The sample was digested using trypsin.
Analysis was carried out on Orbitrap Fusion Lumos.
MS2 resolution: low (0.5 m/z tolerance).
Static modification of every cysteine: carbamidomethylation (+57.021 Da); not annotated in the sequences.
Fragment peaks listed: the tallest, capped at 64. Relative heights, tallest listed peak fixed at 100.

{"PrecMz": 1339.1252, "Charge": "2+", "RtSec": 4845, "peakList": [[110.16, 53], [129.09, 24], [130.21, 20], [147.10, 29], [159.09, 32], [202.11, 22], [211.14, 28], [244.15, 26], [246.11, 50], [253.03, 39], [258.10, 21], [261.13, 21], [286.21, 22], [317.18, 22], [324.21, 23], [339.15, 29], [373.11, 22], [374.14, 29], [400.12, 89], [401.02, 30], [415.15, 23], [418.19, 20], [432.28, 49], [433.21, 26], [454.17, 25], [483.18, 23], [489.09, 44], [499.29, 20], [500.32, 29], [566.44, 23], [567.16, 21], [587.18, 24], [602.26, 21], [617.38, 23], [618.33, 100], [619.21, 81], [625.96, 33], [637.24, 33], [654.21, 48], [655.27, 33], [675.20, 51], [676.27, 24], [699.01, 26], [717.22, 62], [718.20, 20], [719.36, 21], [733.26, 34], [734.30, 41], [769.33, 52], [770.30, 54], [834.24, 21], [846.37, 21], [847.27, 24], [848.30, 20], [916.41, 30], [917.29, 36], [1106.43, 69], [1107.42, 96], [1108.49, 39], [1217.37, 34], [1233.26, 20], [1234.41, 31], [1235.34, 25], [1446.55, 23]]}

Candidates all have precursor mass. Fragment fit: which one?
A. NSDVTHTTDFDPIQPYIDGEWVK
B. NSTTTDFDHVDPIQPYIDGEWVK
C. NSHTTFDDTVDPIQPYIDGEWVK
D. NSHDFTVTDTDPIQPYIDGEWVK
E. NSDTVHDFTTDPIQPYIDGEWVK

Candidate E.

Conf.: 0.99
Labelled peaks:
147.10: y1
246.11: y2
432.28: y3
618.33: y5
733.26: y6
846.37: y7
1106.43: y9
1234.41: y10
202.11: b2
317.18: b3
418.19: b4
654.21: b6
769.33: b7
916.41: b8
1233.26: b11
617.38: b11++
129.09: y1-H2O
415.15: y3-NH3
400.12: b4-H2O
499.29: b5-H2O
500.32: b5-NH3
637.24: b6-NH3
110.16: Imm-H
159.09: Imm-W
1235.34: y10 isotope